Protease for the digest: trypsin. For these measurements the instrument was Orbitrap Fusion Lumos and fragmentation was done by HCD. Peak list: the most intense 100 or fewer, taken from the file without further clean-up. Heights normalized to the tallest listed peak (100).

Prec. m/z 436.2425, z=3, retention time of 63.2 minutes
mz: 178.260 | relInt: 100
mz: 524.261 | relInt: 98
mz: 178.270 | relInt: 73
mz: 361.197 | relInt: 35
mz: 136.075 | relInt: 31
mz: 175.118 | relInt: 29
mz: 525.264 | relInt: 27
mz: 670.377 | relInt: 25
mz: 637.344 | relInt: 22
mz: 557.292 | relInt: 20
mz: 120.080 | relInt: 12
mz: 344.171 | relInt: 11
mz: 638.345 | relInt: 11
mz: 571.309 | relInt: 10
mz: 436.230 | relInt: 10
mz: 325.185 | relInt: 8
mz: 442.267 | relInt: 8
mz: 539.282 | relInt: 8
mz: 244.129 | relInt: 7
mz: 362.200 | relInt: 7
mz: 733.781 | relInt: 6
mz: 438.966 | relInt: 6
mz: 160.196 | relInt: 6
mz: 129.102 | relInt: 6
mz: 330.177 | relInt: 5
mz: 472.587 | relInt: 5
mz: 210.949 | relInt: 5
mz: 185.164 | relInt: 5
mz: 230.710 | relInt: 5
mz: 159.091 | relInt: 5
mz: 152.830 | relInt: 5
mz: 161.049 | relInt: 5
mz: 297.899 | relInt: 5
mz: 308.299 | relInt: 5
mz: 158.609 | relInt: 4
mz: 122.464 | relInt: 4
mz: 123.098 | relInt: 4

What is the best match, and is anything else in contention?
* DKVVDLLYWR: 0.99

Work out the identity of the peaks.
ion	m/z
y1	175.12
y2	361.20
y3	524.26
y4	637.34
b2	244.13
b4	442.27
b5	557.29
b6	670.38
y2-NH3	344.17
b3-H2O	325.19
b5-H2O	539.28
Y immonium	136.08
W immonium	159.09
y2+i	362.20
y3+i	525.26
y4+i	638.35